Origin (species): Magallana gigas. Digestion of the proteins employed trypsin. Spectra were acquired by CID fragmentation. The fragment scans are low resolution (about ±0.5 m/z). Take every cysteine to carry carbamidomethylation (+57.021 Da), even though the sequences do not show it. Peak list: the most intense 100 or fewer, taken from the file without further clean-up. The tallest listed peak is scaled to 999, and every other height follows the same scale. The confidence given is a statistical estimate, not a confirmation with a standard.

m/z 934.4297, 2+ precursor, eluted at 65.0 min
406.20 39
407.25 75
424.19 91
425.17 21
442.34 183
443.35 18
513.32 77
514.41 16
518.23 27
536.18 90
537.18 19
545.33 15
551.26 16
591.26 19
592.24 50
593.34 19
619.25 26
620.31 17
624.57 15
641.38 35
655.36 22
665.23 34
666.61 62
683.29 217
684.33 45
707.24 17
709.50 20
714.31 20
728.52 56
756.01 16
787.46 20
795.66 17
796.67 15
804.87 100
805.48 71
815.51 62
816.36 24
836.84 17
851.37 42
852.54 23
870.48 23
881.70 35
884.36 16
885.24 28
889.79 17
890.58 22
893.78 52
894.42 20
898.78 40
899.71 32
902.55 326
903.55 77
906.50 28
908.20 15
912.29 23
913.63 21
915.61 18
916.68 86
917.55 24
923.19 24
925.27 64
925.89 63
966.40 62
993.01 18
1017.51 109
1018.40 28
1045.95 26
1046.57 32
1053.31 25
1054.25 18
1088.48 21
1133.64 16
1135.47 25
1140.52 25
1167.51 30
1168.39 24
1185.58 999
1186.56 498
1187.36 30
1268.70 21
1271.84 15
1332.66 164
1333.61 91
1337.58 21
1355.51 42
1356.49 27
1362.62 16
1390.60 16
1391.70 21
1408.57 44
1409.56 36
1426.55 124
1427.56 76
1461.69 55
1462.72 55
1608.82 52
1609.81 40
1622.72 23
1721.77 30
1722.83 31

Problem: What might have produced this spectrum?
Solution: {"CVFEM[Oxidation]PADSSSQAPVVK": "very strong"}

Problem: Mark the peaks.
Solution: 442.34 = y4, 513.32 = y5, 641.38 = y6, 728.52 = y7, 815.51 = y8, 902.55 = y9, 1017.51 = y10, 1185.58 = y12, 1332.66 = y13, 1461.69 = y14, 1608.82 = y15, 804.87 = y15^2, 407.25 = b3, 536.18 = b4, 683.29 = b5, 851.37 = b7, 966.40 = b8, 1053.31 = b9, 1140.52 = b10, 1355.51 = b12, 1426.55 = b13, 1622.72 = b15, 1721.77 = b16, 424.19 = y4-18, 518.23 = b4-18, 665.23 = b5-18, 1337.58 = b12-18, 1408.57 = b13-18, 655.36 = a5, 425.17 = y4-18+i, 443.35 = y4+i, 514.41 = y5+i, 537.18 = b4+i, 684.33 = b5+i, 816.36 = y8+i, 852.54 = b7+i, 903.55 = y9+i, 1018.40 = y10+i, 1054.25 = b9+i, 1186.56 = y12+i, 1333.61 = y13+i, 1356.49 = b12+i, 1427.56 = b13+i, 1462.72 = y14+i, 1609.81 = y15+i, 1722.83 = b16+i

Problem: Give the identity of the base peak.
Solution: The peak at m/z 1185.58 is y12: the last 12 residues (PADSSSQAPVVK), charge 1+.

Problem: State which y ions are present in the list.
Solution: y4, y5, y6, y7, y8, y9, y10, y12, y13, y14 and y15.

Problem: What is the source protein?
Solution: Vesicle-associated membrane protein/synaptobrevin-binding protein (CGI_10015695, K1R586), residues 122 to 138; number of other genes with the same peptide: 3.

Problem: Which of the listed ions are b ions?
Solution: b3, b4, b5, b7, b8, b9, b10, b12, b13, b15 and b16.